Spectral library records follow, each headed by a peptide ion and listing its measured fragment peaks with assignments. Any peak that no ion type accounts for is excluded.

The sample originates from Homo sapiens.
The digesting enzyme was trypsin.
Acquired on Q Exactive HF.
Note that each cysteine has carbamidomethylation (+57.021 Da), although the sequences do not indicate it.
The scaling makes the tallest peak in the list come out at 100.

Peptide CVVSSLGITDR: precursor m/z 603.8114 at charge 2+
133.043 12 a1
158.093 6 y1-NH3
169.097 11 internal VS-H2O
173.129 8 internal SL-CO
175.119 41 y1
187.108 7 internal VS
201.124 16 internal SL
232.112 100 a2
260.107 40 b2
359.175 8 b3
561.300 18 y5
674.388 9 y6
761.419 17 y7
848.449 59 y8
947.518 76 y9
ID confidence: almost certain

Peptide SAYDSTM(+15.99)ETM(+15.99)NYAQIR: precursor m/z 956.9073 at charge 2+
131.082 21 a2
136.076 100 imm. Y
159.077 30 b2
175.119 57 y1
279.098 25 internal YD
288.203 22 y2
416.264 26 y3
437.167 15 b4
487.300 47 y4
650.365 18 y5
764.410 27 y6
847.444 19 y7-CH4SO
911.443 21 y7
1012.491 33 y8
1077.534 31 y9-CH4SO
1141.538 34 y9
1224.574 29 y10-CH4SO
1288.573 14 y10
1325.619 18 y11-CH4SO
1389.620 8 y11
1476.660 10 y12
1527.677 12 y13-CH4SO
ID confidence: almost certain

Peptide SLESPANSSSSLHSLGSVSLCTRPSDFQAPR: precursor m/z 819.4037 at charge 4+
110.071 12 imm. H
120.081 12 imm. F
173.129 100 a2
175.119 14 y1
201.124 52 b2
283.139 8 internal PAN
330.166 13 b3
618.340 14 y5
859.438 9 y24+++
889.439 18 y16++
897.434 14 y25+++
917.449 8 y8
921.123 8 y26+++
921.454 21 y26+++ isotope
945.976 9 y17++
946.476 15 y17++ isotope
953.467 43 y27+++
982.477 17 y28+++
989.499 21 y18++
989.997 31 y18++ isotope
1025.495 9 y29+++
1058.031 27 y19++
1114.556 12 y20++
1201.612 9 y22++
ID confidence: almost certain